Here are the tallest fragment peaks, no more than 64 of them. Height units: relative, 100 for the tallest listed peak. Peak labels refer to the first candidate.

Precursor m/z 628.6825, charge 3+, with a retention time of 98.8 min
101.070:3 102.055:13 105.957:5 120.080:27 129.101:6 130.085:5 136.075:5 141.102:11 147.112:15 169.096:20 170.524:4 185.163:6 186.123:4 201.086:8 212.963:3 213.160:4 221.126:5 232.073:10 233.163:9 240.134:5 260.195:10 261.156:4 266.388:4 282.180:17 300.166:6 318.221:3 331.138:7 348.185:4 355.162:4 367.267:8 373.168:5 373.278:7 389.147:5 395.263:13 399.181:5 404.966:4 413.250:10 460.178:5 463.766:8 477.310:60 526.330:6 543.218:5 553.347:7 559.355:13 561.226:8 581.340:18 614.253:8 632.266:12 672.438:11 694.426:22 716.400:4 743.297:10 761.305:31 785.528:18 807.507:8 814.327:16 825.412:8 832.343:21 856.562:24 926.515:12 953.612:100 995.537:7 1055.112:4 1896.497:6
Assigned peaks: y1+ = 147.11, y2+ = 260.20, y3+ = 373.28, y4+ = 559.36, y5+ = 672.44, y6+ = 785.53, y7+ = 856.56, y8+ = 953.61, y8++ = 477.31, b2+ = 232.07, b3+ = 331.14, b4+ = 460.18, b5+ = 561.23, b6+ = 632.27, b7+ = 761.31, b8+ = 832.34, y1-H2O+ = 129.10, y1-NH3+ = 130.09, b5-H2O+ = 543.22, b6-H2O+ = 614.25, b7-H2O+ = 743.30, b8-H2O+ = 814.33, PA-CO internal = 141.10, PA internal = 169.10, AE internal = 201.09, PAL internal = 282.18, LW internal = 300.17, TAEA internal = 373.17, C[Carbamidomethyl]VE internal = 389.15, PALL internal = 395.26, LLW internal = 413.25, PALLW internal = 581.34, PALLWL internal = 694.43, E immonium = 102.06
First choice: AC[Carbamidomethyl]VETAEAVPALLWLLK
Confidence: 0.99
Competing matches: none found
Modified residues: carbamidomethylation on C2
Molecular formula: C87H142N20O24S
Monoisotopic mass: 1883.0227 Da
Precursor error: +1.6 ppm
Share of listed intensity explained: 75%
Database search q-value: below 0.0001
Residues the ladder does not order: A1-C2

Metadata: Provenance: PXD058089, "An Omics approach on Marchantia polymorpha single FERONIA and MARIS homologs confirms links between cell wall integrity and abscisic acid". The sample under study is from Marchantia polymorpha. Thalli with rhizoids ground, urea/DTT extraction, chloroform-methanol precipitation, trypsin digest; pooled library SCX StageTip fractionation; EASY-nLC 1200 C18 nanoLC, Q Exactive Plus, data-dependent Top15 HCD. Conditions of this sample: run type: fraction series; material: thallus with rhizoids; pooled conditions: Tak-1, Tak-2, Mpfer-1, Mpmri-1; extract: strong cation exchange fractionation; fraction: SCX fraction 8. The proteins underwent trypsin digestion. Acquired on Q Exactive Plus with HCD.